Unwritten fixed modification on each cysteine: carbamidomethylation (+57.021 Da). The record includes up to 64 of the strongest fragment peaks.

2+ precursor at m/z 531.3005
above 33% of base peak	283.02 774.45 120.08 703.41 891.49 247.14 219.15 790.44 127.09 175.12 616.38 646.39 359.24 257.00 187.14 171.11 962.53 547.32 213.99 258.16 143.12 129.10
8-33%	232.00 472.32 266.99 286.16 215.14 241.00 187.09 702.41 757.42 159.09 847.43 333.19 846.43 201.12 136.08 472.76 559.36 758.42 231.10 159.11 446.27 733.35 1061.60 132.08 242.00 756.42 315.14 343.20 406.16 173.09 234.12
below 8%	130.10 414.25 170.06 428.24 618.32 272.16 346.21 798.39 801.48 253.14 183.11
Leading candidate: VATSSGSIAIR
Conf.: 0.99
Modifications: none; Formula: C44H80N14O16; Calculated mass: 1060.5877 Da; Precursor mass error: -1.2 ppm; Organism: Homo sapiens; Neutral mass: 1060.586 Da; Residues the ladder does not order: A9-I10
Explained peaks: 703.41 y7 | 891.49 y9 | 790.44 y8 | 175.12 y1 | 616.38 y6 | 359.24 y3 | 171.11 b2 | 962.53 y10 | 143.12 a2 | 472.32 y4 | 472.76 y10-H2O++ | 559.36 y5 | 1061.60 prec | 343.20 y7-H2O++ | 272.16 b3

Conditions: The biological material was derived from Homo sapiens. Fragmentation was carried out by HCD.